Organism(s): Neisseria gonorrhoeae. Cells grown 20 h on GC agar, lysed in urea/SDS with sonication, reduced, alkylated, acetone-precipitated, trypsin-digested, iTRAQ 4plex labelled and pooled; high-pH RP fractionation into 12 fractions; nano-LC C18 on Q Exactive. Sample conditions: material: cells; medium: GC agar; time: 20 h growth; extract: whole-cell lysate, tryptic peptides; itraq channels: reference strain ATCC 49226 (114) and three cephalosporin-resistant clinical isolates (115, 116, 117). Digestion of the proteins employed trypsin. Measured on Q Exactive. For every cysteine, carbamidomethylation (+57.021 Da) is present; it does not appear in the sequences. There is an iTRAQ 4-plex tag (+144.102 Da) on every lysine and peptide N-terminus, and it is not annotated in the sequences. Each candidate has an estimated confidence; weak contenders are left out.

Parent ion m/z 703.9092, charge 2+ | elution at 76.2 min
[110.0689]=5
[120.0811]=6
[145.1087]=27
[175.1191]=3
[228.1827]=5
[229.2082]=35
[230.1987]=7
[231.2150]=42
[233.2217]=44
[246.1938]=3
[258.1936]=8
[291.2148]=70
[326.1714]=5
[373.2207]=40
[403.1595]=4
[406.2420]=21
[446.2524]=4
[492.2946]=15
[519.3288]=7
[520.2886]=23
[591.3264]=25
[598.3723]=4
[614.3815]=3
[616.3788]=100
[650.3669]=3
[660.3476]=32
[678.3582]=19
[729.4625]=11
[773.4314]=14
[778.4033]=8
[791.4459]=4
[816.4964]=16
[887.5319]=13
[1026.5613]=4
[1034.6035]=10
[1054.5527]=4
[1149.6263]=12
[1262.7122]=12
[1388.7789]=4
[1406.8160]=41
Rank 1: IDFASLPLDK (0.99)
Modified residues: only the fixed ones
Precursor mass error: -1.6 ppm
Backbone bonds with an ion: 9 of 9
Neutral mass: 1405.804 Da
Residues whose order the peaks leave open: none
Explained peaks: 120.0811 [imm(F)], 145.1087 [cleaved tag], 230.1987 [a1], 258.1936 [b1], 291.2148 [y1], 326.1714 [int PLD], 373.2207 [b2], 406.2420 [y2], 492.2946 [a3], 519.3288 [y3], 520.2886 [b3], 591.3264 [b4], 598.3723 [y4-H2O], 616.3788 [y4], 650.3669 [a5], 660.3476 [b5-H2O], 678.3582 [b5], 729.4625 [y5], 773.4314 [b6-H2O], 791.4459 [b6], 816.4964 [y6], 887.5319 [y7], 1034.6035 [y8], 1149.6263 [y9], 1406.8160 [precursor]